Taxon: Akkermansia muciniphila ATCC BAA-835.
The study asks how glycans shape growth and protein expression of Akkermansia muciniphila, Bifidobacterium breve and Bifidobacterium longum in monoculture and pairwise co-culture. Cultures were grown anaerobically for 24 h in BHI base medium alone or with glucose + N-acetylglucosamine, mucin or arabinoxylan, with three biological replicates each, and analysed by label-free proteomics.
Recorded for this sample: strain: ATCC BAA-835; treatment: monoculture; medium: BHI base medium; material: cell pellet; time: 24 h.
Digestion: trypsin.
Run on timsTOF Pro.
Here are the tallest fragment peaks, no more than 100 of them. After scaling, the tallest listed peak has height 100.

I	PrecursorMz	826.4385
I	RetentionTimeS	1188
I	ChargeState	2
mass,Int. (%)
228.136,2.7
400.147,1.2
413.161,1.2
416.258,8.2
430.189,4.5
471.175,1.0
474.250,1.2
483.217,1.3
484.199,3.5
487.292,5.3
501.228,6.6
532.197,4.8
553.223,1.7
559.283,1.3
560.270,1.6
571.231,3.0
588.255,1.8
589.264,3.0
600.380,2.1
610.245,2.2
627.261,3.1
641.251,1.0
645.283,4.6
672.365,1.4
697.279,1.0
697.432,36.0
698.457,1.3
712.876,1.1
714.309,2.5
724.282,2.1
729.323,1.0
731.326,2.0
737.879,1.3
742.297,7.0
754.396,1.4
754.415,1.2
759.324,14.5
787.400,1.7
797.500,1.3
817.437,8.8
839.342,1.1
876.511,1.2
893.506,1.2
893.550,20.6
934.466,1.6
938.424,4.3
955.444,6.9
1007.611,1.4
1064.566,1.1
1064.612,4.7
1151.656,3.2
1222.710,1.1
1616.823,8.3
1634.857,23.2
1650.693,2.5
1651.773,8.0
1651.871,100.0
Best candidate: QVSDASGNPVPLAQLR
Conf.: firm, 99%
Competing matches: none
Modifications: none; Molecular formula: C70H118N22O24; Mass error: -3.9 ppm; Share of listed intensity explained: 76%; Bonds covered: 10 of 15; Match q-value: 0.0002; Protein: Outer membrane autotransporter barrel domain protein (Amuc_0687, B2UPY9); Location: 597-612; Observed mass: 1650.862 Da; Cleavage: one end was not made by the enzyme; Stretches of unproven order: Q1-V2, S3-D4, P9-V10, Q14-R16
Annotated peaks: {"1651.87": "p", "697.43": "y6", "893.55": "y8", "759.32": "b8", "817.44": "p-H2O(2+)", "416.26": "y3", "742.30": "b8-NH3", "955.44": "b10", "501.23": "b5", "487.29": "y4", "1064.61": "y10", "645.28": "b7", "430.19": "b4", "938.42": "b10-NH3", "484.20": "b5-NH3", "1151.66": "y11", "627.26": "b7-H2O", "571.23": "b6-NH3", "228.14": "b2", "600.38": "y5", "731.33": "a8", "588.26": "b6", "1007.61": "y9", "483.22": "b5-H2O", "876.51": "y8-NH3", "413.16": "b4-NH3", "712.88": "y14(2+)", "1222.71": "y12", "839.34": "b9-NH3"}